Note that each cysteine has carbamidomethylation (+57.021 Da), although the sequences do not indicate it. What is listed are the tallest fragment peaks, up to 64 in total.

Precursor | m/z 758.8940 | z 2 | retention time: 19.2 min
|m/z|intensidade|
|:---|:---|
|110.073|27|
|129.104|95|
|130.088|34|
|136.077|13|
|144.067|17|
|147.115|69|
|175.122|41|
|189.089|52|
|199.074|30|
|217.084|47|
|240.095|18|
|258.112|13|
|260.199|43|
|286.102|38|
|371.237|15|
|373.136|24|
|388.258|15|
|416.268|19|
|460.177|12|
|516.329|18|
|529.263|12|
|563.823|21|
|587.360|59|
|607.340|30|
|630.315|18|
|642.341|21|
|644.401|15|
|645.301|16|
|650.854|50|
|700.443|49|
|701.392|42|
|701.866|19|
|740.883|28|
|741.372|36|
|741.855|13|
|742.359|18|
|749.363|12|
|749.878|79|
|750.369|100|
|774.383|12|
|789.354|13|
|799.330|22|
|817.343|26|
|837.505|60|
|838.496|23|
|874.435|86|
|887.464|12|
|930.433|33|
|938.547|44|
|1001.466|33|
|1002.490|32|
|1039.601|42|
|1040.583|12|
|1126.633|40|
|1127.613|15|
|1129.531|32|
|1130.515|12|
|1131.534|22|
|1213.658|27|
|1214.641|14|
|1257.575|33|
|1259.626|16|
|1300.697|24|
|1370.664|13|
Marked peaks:
- imm H, 110.073
- y1-H2O, 129.104
- y1-NH3, 130.088
- y1, 147.115
- a2, 189.089
- b2-H2O, 199.074
- b2, 217.084
- y2, 260.199
- b3-H2O, 286.102
- y3-NH3, 371.237
- b4-H2O, 373.136
- y3, 388.258
- b5-H2O, 460.177
- y4, 516.329
- y10^2, 563.823
- y5, 587.360
- y11^2, 607.340
- y12-NH3^2, 642.341
- y12^2, 650.854
- y6, 700.443
- y13^2, 701.392
- p-H2O^2, 749.878
- p-NH3^2, 750.369
- b8-H2O, 799.330
- b8, 817.343
- y7, 837.505
- b9, 930.433
- y8, 938.547
- b10, 1001.466
- y9, 1039.601
- y10, 1126.633
- b11, 1129.531
- y11, 1213.658
- b12, 1257.575
- y12, 1300.697
- b13, 1370.664
What it could be: {"DTSSSTTHLAQQLK": "high"}
Modifications: none
Calculated mass: 1515.7529 Da
Mass error: +13.5 ppm
Intensity explained: 71%
Backbone bonds with an ion: 13 of 13
Protein: Anillin (ANLN, Q9NQW6)
Peptide ends: one end was not made by the enzyme

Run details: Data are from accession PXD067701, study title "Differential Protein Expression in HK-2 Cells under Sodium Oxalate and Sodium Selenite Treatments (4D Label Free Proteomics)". Species sampled: Homo sapiens. Sample conditions: strain: HK-2; material: cells. Digestion protease: trypsin. Acquisition: HCD on Q Exactive.